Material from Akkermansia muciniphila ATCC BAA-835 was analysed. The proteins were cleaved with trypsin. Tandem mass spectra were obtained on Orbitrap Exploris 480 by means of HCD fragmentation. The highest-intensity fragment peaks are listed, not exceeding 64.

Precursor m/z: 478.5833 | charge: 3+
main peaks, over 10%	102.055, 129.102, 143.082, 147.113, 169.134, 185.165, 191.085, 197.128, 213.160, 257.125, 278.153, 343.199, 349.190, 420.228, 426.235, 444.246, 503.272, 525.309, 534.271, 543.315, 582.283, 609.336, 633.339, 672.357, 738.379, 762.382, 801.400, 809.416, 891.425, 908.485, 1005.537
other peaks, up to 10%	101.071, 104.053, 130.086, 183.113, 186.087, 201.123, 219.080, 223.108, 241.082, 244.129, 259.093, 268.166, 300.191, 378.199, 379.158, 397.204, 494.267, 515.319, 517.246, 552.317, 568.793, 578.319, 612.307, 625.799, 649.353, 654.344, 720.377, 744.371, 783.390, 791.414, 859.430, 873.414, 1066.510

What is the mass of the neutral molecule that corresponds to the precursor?
1432.728 Da, the result of (m/z minus 1.00728) times 3.

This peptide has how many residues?
Peptide length = 13 residues.

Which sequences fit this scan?
KDVTVEEVNAAMK
Estimated confidence: 99%

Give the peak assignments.
102.055 = imm E, 104.053 = imm M, 129.102 = y1-H2O, 130.086 = y1-NH3, 147.113 = y1, 244.129 = b2, 257.125 = int(NAA), 278.153 = y2, 343.199 = b3, 349.190 = y3, 420.228 = y4, 426.235 = b4-H2O, 444.246 = b4, 515.319 = a5, 517.246 = y5-NH3, 525.309 = b5-H2O, 534.271 = y5, 543.315 = b5, 633.339 = y6, 654.344 = b6-H2O, 672.357 = b6, 744.371 = y7-H2O, 762.382 = y7, 783.390 = b7-H2O, 801.400 = b7, 873.414 = y8-H2O, 891.425 = y8
Further peaks fit a co-eluting peptide: LVSMPVAEGGYGKK/3 at m/z 479.26, with 213.160 = b2, 300.191 = b3, 552.317 = y5, 609.336 = y6, 738.379 = y7, 809.416 = y8, 908.485 = y9, 1005.537 = y10